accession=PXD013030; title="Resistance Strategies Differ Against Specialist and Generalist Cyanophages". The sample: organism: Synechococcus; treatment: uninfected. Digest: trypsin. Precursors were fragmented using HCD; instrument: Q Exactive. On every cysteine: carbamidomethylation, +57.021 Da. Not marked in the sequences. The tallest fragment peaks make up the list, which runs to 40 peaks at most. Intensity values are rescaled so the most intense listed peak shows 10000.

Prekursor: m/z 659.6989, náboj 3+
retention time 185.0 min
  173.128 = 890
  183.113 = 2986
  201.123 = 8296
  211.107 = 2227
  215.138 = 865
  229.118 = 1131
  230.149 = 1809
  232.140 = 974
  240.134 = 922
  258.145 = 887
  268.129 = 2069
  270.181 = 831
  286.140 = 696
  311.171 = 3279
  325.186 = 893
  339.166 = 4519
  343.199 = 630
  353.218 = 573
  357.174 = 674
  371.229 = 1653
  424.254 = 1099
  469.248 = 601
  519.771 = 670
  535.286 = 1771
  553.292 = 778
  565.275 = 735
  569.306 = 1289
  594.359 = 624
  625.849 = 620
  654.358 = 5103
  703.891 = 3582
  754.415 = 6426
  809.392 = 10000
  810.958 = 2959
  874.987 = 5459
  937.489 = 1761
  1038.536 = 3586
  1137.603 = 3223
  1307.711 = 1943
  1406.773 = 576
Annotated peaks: 232.14 y2 +GR | 565.28 y5 +GFE | 809.39 y7 +PF | 937.49 y8 +K | 469.25 y8 2+ | 1038.54 y9 +T | 519.77 y9 2+ | 1137.60 y10 +V | 569.31 y10 2+ | 625.85 y11 2+ +I | 1307.71 y12 +G | 654.36 y12 2+ | 1406.77 y13 +V | 703.89 y13 2+ | 754.42 y14 2+ +T | 810.96 y15 2+ +L | 874.99 y17 2+ +GA | 229.12 b2 +EV | 286.14 b3 +G | 357.17 b4 +A | 211.11 b2-H2O | 268.13 b3-H2O | 339.17 b4-H2O | 553.29 b6-H2O | 201.12 a2 | 258.15 a3 | 215.14 internal LT | 230.15 internal TK | 270.18 internal VGI | 343.20 internal GALT | 371.23 internal LTVG
Best candidate: EVGALTVGIVTKPFGFEGR [0.99]
Chemical formula: C91H145N23O26 | Calculated mass: 1976.0731 Da | Error: +0.9 ppm | Bond coverage: 13 of 18 | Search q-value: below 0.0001